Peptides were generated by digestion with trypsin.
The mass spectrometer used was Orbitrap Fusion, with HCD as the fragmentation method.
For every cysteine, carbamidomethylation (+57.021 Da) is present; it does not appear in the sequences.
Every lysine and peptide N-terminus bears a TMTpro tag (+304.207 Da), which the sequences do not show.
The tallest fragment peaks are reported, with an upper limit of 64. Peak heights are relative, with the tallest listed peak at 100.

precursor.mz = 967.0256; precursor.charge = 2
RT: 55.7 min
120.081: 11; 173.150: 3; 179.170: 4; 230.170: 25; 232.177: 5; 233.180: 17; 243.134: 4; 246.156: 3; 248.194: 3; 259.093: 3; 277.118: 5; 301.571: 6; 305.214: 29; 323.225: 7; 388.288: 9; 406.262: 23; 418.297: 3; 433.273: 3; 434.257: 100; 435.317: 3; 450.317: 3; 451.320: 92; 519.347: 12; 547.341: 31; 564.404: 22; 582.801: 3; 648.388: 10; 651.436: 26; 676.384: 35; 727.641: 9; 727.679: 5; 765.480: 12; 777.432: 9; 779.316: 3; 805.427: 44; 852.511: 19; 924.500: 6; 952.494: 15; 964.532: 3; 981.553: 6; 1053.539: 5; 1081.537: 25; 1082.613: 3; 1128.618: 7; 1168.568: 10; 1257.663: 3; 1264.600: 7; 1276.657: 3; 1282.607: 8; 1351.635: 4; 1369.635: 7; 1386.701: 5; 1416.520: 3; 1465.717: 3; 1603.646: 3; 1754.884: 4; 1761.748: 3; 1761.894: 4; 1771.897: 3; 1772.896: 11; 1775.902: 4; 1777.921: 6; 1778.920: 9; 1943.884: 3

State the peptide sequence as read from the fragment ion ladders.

The precursor sits at m/z 967.0256 with charge 2+, so the neutral mass is 1932.037 Da.

From the C-terminus, the y series, with water plus one proton (19.018) as its origin:
y1 451.320: +432.302 = K(+304.21)
y2 564.404: +113.084 = L/I
y3 651.436: +87.032 = S
y4 765.480: +114.044 = N
y5 852.511: +87.031 = S
y6 981.553: +129.042 = E
y7 1128.618: +147.065 = F
y8 1257.663: +129.045 = E
y9 1386.701: +129.038 = E
What is left from the last y ion to MH+: 546.34 = a gap that could be E + L/I, after taking off the terminal +304.21

The b series goes from the N-terminus, and its starting value is a proton (1.007):
b1 434.257: +433.250 = E with the terminal +304.21
b2 547.341: +113.084 = L/I
b3 676.384: +129.043 = E
b4 805.427: +129.043 = E
b5 952.494: +147.067 = F
b6 1081.537: +129.043 = E
b7 1168.568: +87.031 = S
b8 1282.607: +114.039 = N
b9 1369.635: +87.028 = S
Spacing between the final b ion and MH+ minus water: 545.40 = a gap that could be K(+304.21) + L/I

Peptide: EIEEFESNSLK | calculated mass: 1932.034 Da. The masses do not tell L from I, so that choice is not read from the ladders.

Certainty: secure, 99%
Fragment ions:
120.081 → immonium F
243.134 → int(IE)
259.093 → int(EE)
277.118 → int(EF)
305.214 → tag ion
406.262 → a1
434.257 → b1
451.320 → y1
519.347 → a2
547.341 → b2
564.404 → y2
648.388 → a3
651.436 → y3
676.384 → b3
765.480 → y4
777.432 → a4
805.427 → b4
852.511 → y5
924.500 → a5
952.494 → b5
964.532 → y6-NH3
981.553 → y6
1053.539 → a6
1081.537 → b6
1128.618 → y7
1168.568 → b7
1257.663 → y8
1264.600 → b8-H2O
1282.607 → b8
1351.635 → b9-H2O
1369.635 → b9
1386.701 → y9